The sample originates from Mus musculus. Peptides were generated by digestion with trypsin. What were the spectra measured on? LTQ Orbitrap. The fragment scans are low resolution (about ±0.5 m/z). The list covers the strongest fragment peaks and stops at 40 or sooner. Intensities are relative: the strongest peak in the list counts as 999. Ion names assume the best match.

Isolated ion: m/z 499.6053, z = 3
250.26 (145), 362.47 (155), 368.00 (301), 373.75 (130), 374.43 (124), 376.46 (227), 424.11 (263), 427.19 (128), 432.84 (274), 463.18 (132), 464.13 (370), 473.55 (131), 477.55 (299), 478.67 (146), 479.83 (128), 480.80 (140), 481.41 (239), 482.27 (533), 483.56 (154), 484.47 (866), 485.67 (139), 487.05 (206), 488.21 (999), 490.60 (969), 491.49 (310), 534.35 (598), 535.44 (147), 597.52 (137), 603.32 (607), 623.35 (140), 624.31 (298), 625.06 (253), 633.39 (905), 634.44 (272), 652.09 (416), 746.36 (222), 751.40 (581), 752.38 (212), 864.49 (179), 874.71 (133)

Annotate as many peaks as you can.
250.26 y2 | 534.35 y4 | 633.39 y5 | 746.36 y6 | 373.75 y6++ | 652.09 y12++ | 480.80 y13+++ | 623.35 b6 | 751.40 b8 | 376.46 b8++ | 864.49 b9 | 432.84 b9++ | 482.27 b10++ | 624.31 b12++ | 535.44 y4 M+1 | 634.44 y5 M+1 | 752.38 b8 M+1

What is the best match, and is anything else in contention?
GHNTNVGAIVFHPK(+6.02)
Estimated probability: 99%